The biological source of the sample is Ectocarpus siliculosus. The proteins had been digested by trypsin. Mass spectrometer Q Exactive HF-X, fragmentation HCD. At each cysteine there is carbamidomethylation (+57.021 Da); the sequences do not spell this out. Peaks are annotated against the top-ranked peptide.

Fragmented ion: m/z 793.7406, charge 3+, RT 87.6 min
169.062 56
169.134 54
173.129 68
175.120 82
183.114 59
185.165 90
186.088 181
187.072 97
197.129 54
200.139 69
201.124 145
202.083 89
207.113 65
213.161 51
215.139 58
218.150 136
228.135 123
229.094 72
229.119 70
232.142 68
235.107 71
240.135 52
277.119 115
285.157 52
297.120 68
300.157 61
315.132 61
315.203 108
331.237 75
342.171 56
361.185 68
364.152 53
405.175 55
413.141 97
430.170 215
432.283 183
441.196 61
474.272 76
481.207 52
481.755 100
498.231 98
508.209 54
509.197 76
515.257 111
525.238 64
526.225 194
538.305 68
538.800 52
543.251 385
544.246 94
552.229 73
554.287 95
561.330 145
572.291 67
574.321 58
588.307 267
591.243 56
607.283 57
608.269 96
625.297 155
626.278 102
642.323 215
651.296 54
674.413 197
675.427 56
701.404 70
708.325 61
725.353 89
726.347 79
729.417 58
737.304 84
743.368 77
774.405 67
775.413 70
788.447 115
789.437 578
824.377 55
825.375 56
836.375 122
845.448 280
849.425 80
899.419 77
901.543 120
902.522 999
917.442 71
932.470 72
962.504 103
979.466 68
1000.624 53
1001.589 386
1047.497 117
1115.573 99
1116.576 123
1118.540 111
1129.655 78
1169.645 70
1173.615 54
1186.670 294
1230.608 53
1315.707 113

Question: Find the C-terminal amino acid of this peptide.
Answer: Lysine (K)

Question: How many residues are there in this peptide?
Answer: 22 residues long.

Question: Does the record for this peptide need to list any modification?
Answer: Yes, the peptide has deamidation on Q18.

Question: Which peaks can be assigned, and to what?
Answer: 218.15 y2 +AK | 331.24 y3 +L | 432.28 y4 +T | 561.33 y5 +Q[+0.9840] | 674.41 y6 +I | 789.44 y7 +D | 902.52 y8 +I | 1001.59 y9 +V | 1129.66 y10 +Q | 1186.67 y11 +G | 1315.71 y12 +E | 775.41 y14^2+ +SF | 202.08 b2 +SN | 430.17 b4 +NN | 543.25 b5 +I | 642.32 b6 +V | 743.37 b7 +T | 917.44 b9 +SS | 200.14 y2-H2O | 201.12 y2-NH3 | 1169.65 y11-NH3 | 413.14 b4-NH3 | 525.24 b5-H2O | 526.23 b5-NH3 | 625.30 b6-NH3 | 725.35 b7-H2O | 726.35 b7-NH3 | 899.42 b9-H2O | 515.26 a5 | 169.06 int(EG-H2O) | 185.17 int(IV-CO) | 186.09 int(GQ) | 187.07 int(EG) | 197.13 int(TL-H2O) | 207.11 int(SF-CO) | 213.16 int(IV) | 215.14 int(TL) | 228.14 int(NI) | 229.09 int(NN) | 229.12 int(ID) | 235.11 int(SF) | 277.12 int(FE) | 285.16 int(GQV) | 297.12 int(EGQ-H2O) | 315.13 int(EGQ) | 364.15 int(SFE)

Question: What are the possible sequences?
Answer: SNNNIVTSSFEGQVIDIQ[+0.9840]TLAK, probability 99%

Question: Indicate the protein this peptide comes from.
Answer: Cytochrome f (petA, D1J7B1), residues 197 to 218.